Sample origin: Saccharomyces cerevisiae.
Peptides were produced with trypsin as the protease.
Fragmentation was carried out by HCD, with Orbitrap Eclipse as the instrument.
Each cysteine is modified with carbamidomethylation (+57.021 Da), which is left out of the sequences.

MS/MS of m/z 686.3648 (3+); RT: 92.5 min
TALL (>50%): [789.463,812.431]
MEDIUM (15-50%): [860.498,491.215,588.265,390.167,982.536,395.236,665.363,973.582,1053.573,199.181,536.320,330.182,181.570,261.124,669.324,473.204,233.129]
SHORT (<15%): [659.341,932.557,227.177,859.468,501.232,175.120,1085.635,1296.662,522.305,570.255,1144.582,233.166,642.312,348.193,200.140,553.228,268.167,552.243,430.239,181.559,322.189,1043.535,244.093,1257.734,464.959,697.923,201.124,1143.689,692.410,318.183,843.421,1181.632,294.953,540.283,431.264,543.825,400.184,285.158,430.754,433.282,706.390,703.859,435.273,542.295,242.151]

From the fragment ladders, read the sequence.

From precursor m/z 686.3648 and charge 3+, the neutral mass comes to 2056.073 Da.

y ladder (C-terminus first), start = water + proton (19.018):
y1 175.120: +156.102 = R
y2 322.189: +147.069 = F
y3 435.273: +113.084 = L/I
y4 536.320: +101.047 = T
y5 665.363: +129.043 = E
y6 812.431: +147.068 = F
y 982.536: +170.105 = a gap that could be A + V, or G + L/I
y 1053.573: +71.037 = A
y 1181.632: +128.059 = Q
y 1296.662: +115.030 = D
Step from the final y ion to the whole peptide (MH+): 760.42 = residues left unassigned

Reading the b ions from the N-terminus, with a proton (1.007) as the start:
b2 201.124: +200.117 = a gap that could be L/I + S, or T + V
b3 348.193: +147.069 = F

From b 348.193, y 1296.662 and the neutral mass: 413.23 = residues left unassigned

Together the steps give (200.117 Da)F(413.23 Da)DQA(170.105 Da)FETLFR, with each open stretch written as its mass. L is written for L/I.

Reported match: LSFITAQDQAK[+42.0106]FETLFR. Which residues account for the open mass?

200.117: LS, 200.116 by calculation
413.23: ITAQ, 413.227 by calculation
170.105: K[+42.0106], 170.106 by calculation
Whole peptide: calculated 2056.063 Da, measured 2056.073.

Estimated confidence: very strong
Peak identities:
812.43,y6
982.54,y7
665.36,y5
1053.57,y8
536.32,y4
330.18,b3-H2O
175.12,y1
1296.66,y10
348.19,b3
322.19,y2
201.12,b2
1181.63,y9
703.86,y11-H2O²⁺
435.27,y3